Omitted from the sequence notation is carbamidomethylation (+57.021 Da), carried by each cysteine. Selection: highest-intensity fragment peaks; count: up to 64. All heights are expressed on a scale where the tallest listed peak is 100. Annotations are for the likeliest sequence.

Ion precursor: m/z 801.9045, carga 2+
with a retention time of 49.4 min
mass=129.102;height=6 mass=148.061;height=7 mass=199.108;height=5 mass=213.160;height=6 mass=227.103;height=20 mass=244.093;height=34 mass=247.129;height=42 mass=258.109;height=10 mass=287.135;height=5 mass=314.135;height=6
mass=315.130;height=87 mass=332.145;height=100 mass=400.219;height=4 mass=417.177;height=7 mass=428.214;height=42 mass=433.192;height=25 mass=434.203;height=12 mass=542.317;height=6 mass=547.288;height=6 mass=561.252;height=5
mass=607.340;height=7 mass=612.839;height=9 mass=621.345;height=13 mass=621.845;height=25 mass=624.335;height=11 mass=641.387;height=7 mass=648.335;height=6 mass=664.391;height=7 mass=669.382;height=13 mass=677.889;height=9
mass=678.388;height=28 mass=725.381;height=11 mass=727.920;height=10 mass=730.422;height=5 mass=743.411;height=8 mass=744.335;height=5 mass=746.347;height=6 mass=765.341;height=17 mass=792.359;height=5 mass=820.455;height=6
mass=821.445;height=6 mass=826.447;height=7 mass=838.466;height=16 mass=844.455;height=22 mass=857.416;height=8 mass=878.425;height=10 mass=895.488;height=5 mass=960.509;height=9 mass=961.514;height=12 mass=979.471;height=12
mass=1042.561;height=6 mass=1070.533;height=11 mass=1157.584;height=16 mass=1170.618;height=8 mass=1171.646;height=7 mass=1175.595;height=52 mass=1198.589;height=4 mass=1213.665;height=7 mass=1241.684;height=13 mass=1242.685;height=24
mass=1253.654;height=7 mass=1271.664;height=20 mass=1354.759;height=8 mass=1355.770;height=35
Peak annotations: 332.145 y(3), 433.192 y(4), 561.252 y(5), 765.341 y(7), 878.425 y(8), 979.471 y(9), 1175.595 y(11), 244.093 b(2), 315.130 b(3), 428.214 b(4), 624.335 b(6), 725.381 b(7), 838.466 b(8), 895.488 b(9), 1042.561 b(10), 1170.618 b(11), 1271.664 b(12), 314.135 y(3)-H2O, 1157.584 y(11)-H2O, 820.455 b(8)-H2O, 821.445 b(8)-NH3, 1253.654 b(12)-H2O, 287.135 a(3), 400.219 a(4), 199.108 internal TP, 227.103 internal PE, 434.203 internal GFQT
Assignment: NEALPVTLGFQTPES
Estimated confidence: confident
Runners-up: none
Modified residues: none
Theoretical neutral mass: 1601.7937 Da
Precursor error: +0.5 ppm
Probably co-isolated: DAAFQNVLTHVCLD, charge 2, m/z 801.88; its peaks: 247.129 y(2), 258.109 b(3), 744.335 y(6), 746.347 b(7), 857.416 y(7), 1070.533 y(9), 1198.589 y(10)

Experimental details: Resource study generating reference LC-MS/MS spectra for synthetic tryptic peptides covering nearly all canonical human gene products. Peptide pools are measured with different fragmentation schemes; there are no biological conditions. The sample: run type: standard. The data were collected using HCD fragmentation. These are synthetic peptides, not a digest.